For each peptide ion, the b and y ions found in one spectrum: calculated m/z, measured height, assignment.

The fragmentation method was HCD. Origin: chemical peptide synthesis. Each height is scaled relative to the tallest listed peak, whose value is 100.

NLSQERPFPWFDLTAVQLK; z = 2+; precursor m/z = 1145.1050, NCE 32
147.113 34 y1
228.134 66 b2
260.197 81 y2
315.166 7 b3
388.255 70 y3
487.324 57 y4
558.361 41 y5
572.267 8 b5
628.315 14 b10++
659.409 18 y6
701.849 30 b11++
728.369 55 b6
759.362 59 b12++
772.493 41 y7
815.904 41 b13++
859.475 9 y14++
866.428 50 b14++
887.520 10 y8
901.947 30 b15++
951.481 16 b16++
972.490 100 b8
1015.510 10 b17++
1031.542 11 y17++
1034.588 10 y9
1072.052 10 b18++
1255.622 35 b10
1317.720 22 y11
1402.690 30 b11
1517.717 97 b12
1561.841 17 y13
1630.801 17 b13
1731.849 20 b14
1802.886 35 b15
1901.954 48 b16

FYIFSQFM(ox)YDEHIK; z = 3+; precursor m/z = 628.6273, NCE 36
147.113 47 y1
260.197 28 y2
311.139 100 b2
397.256 45 y3
424.223 20 b3
526.298 41 y4
549.750 7 y8++
641.325 36 y5
657.295 7 y10++
804.389 74 y6
951.424 35 y7
1080.486 6 b8
1098.492 38 y8
1313.583 18 y10

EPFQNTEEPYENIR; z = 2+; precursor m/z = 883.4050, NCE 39
175.119 35 y1
227.103 7 b2
288.203 12 y2
402.246 31 y3
502.230 2 b4
531.289 11 y4
694.352 7 y5
791.405 100 y6
920.447 22 y7
1049.490 15 y8
1150.537 17 y9
1264.580 15 y10
1392.639 5 y11
1539.707 4 y12

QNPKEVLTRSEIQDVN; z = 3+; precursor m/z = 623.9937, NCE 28
133.061 60 y1
232.129 5 y2
243.109 7 b2
340.162 1 b3
347.156 1 y3
348.687 1 b6++
405.229 1 b7++
468.257 1 b4
475.215 1 y4
533.804 1 b9++
587.807 1 y10++
597.299 1 b5
641.841 9 b11++
696.367 2 b6
698.383 18 b12++
762.412 14 b13++
809.452 1 b7
819.926 100 b14++
869.460 30 b15++
1153.632 1 b10
1395.759 1 b12

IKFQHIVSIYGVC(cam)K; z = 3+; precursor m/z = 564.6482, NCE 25
136.075 8 imm(Y)
147.113 19 y1
242.186 19 b2
307.143 22 y2
313.652 11 y5++
327.690 15 b5++
370.194 4 y6++
384.232 43 b6++
389.255 3 b3
406.212 5 y3
413.710 2 y7++
433.766 50 b7++
463.233 38 y4
477.282 28 b8++
517.313 1 b4
519.786 2 y9++
533.824 23 b9++
588.316 26 y10++
615.356 11 b10++
626.297 61 y5
643.866 5 b11++
652.345 5 y11++
654.372 41 b5
693.401 3 b12++
725.879 100 y12++
739.381 15 y6
767.456 11 b6
773.416 2 b13++
789.927 44 y13++
826.413 73 y7
866.525 5 b7
925.481 43 y8
953.557 5 b8
1038.565 7 y9
1066.641 6 b9
1175.624 4 y10